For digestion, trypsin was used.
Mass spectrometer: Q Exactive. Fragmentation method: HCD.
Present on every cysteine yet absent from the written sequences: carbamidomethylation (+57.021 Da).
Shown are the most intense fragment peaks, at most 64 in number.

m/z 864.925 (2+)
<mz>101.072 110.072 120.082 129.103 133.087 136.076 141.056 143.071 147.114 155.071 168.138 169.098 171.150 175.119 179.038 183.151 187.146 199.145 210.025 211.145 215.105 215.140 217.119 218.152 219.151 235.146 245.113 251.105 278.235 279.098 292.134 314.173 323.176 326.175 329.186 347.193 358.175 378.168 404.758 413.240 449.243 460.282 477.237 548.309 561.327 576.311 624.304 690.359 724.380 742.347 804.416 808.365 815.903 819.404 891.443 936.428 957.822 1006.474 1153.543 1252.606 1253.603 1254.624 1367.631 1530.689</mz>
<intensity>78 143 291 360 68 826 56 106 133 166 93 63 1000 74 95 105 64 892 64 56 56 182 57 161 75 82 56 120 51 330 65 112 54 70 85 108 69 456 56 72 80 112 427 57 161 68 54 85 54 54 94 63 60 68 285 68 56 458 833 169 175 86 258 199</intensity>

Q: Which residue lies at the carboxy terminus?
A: Lysine, symbol K.

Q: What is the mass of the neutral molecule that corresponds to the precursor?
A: 1727.835 Da. Working: subtract the proton mass 1.00728 from the m/z, then multiply by 2.

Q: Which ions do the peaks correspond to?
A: 147.114 -> y1 | 218.152 -> y2 | 347.193 -> y3 | 460.282 -> y4 | 561.327 -> y5 | 690.359 -> y6 | 804.416 -> y7 | 891.443 -> y8 | 1006.474 -> y9 | 1153.543 -> y10 | 1252.606 -> y11 | 1367.631 -> y12 | 1530.689 -> y13 | 199.145 -> b2 | 477.237 -> b4 | 576.311 -> b5 | 129.103 -> y1-H2O | 329.186 -> y3-H2O | 171.150 -> a2 | 449.243 -> a4 | 548.309 -> a5 | 187.146 -> internal-TL-CO | 215.105 -> internal-DV | 215.140 -> internal-TL | 251.105 -> internal-YD-CO | 279.098 -> internal-YD | 314.173 -> internal-LEA | 378.168 -> internal-VYD | 120.082 -> imm F | 136.076 -> imm Y | 1253.603 -> y11 M+1

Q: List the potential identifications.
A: {"VVYDVFDSNETLEAK": "99%"}

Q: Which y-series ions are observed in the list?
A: y1, y2, y3, y4, y5, y6, y7, y8, y9, y10, y11, y12 and y13.

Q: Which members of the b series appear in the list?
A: b2, b4 and b5.

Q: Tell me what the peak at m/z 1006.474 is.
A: That's y9 at m/z 1006.474, in other words the last 9 residues (DSNETLEAK), charge 1+.